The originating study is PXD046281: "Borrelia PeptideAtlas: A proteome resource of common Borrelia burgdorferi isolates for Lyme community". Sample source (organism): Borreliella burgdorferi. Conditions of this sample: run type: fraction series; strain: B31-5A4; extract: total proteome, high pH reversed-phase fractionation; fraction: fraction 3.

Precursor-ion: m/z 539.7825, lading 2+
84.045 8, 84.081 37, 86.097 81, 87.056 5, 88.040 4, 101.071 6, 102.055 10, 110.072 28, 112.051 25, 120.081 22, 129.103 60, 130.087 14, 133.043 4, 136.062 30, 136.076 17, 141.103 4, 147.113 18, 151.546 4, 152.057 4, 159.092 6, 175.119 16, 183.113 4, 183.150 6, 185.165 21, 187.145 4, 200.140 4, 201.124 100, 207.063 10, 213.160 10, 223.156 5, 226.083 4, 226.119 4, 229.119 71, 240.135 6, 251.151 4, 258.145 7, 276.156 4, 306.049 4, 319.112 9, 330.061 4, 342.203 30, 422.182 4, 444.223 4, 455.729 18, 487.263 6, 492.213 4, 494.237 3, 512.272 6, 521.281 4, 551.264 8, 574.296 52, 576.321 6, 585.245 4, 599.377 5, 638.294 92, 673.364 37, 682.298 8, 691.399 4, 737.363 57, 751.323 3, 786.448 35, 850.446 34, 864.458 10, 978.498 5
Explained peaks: a2+ at 201.124; y5+ at 638.294; immonium L/I at 86.097; b2+ at 229.119; y6+ at 737.363; y5-CH4SO+ at 574.296; y6-CH4SO+ at 673.364; y7-CH4SO+ at 786.448; y7+ at 850.446; b3+ at 342.203; internal LV-CO at 185.165; y1+ at 175.119; internal LV at 213.160; y4+ at 551.264; immonium Q-NH3 at 84.045; y4-CH4SO+ at 487.263; immonium Q at 101.071; a1+ at 88.040
Sequences that fit:
- DILVSTM(ox)QR, probability 0.99
PTMs: oxidation on M7 | Precursor mass error: +1.5 ppm | Bond coverage: 5 of 8